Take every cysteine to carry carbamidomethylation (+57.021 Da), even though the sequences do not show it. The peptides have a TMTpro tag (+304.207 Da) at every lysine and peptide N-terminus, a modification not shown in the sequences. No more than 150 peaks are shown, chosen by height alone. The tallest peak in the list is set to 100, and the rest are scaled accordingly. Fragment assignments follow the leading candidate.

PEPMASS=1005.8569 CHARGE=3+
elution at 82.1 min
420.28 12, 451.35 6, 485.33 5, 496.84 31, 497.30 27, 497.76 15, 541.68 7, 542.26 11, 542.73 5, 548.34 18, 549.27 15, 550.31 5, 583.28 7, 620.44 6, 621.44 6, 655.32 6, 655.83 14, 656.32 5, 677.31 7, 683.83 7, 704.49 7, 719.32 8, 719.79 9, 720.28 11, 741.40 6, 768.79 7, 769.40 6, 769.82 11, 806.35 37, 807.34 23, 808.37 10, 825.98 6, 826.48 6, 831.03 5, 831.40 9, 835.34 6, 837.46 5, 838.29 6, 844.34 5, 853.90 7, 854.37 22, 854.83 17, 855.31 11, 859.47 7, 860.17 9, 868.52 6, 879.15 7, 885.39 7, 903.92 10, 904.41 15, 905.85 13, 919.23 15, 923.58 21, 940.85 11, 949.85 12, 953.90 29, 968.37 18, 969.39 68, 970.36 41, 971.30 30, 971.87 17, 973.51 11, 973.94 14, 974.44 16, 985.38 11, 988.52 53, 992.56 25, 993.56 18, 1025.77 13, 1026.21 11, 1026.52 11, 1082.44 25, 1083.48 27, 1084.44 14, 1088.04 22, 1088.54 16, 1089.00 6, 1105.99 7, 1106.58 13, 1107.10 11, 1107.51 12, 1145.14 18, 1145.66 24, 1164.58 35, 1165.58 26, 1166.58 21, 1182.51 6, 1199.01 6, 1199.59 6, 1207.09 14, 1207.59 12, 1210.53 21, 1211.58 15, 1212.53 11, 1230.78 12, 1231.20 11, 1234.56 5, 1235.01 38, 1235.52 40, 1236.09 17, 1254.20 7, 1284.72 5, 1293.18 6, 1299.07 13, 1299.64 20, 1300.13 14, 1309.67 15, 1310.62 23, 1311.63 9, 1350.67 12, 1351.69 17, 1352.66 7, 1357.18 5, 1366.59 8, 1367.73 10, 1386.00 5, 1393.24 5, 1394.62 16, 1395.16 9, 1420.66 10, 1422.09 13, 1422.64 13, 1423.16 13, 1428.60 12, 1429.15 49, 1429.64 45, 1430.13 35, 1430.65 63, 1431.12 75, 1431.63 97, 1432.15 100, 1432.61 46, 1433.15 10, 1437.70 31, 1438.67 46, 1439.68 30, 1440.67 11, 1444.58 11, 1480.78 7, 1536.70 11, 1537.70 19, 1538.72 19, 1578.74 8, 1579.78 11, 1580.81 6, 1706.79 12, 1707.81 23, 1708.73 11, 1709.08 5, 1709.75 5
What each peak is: b1 420.28, y1 451.35, y6^2 496.84, y2 548.34, b3 620.44, b4 677.31, y3 704.49, y10^2 719.32, y11^2 768.79, b5 806.35, b5 13C 807.34, y13^2 853.90, y14^2 903.92, b6 969.39, b6 13C 970.36, y6 992.56, y6 13C 993.56, b7 1082.44, y8 1164.58, y8 13C 1165.58, b8 1210.53, b8 13C 1211.58, b20^2 1235.01, b9 1309.67, y9 1350.67, b10 1366.59, y10-NH3 1420.66, y10 1437.70, y11 1536.70, b12 1578.74, y13 1706.79
Best hit: DEAGEYIQVGIVSWGN[Deamidated]GCARPK (good)
Mods: deamidation on N16; Molecular formula: C120[13C]14H209N31[15N]4O41S; Mass error: +2.4 ppm; Explained intensity: 24%; From protein: Trypsin-like protease (KY5_1984c, A0A291Q5W9); Position in protein: 234-255; Precursor neutral mass: 3014.549 Da; Order taken from the database: E2-A3, G15-N16, G17-A19

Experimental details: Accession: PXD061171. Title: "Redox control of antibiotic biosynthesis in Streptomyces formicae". Source organism: Streptomyces formicae. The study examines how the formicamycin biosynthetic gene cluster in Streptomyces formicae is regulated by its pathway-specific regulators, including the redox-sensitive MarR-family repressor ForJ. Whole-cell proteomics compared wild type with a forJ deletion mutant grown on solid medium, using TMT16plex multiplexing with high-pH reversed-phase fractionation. The enzyme used for digestion was trypsin. MS2 spectra: CID, acquired on Orbitrap Eclipse. Low-resolution MS/MS; allow 0.5 m/z on fragment masses.